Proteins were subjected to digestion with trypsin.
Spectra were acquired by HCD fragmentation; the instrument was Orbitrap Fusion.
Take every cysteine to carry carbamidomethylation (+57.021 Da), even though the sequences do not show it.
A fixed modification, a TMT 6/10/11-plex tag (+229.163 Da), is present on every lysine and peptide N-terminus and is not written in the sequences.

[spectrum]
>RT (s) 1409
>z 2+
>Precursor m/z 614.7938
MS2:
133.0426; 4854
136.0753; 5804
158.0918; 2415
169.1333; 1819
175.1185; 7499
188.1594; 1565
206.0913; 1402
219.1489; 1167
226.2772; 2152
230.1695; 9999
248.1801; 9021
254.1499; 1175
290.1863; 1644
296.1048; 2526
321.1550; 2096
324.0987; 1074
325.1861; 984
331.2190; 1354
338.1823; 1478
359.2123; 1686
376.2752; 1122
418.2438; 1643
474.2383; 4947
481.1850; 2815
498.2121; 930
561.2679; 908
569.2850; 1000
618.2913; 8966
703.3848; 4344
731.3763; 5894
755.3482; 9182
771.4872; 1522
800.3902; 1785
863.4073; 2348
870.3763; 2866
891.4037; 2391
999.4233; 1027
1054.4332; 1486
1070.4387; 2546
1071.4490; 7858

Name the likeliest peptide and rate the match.
EDSGICYR
Certainty: 99%
Alternative assignments: nothing close

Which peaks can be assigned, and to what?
{"175.1185": "y1", "338.1823": "y2", "498.2121": "y3", "755.3482": "y6", "870.3763": "y7", "359.2123": "b1", "474.2383": "b2", "561.2679": "b3", "618.2913": "b4", "731.3763": "b5", "891.4037": "b6", "158.0918": "y1-NH3", "321.1550": "y2-NH3", "481.1850": "y3-NH3", "331.2190": "a1", "703.3848": "a5", "863.4073": "a6", "296.1048": "internal CY-CO", "324.0987": "internal CY", "133.0426": "imm. C(cam)", "136.0753": "imm. Y", "230.1695": "intact tag"}

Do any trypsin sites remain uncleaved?
None.

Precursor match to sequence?
The calculated value is m/z 614.7951, and the resulting error is -2.1 ppm.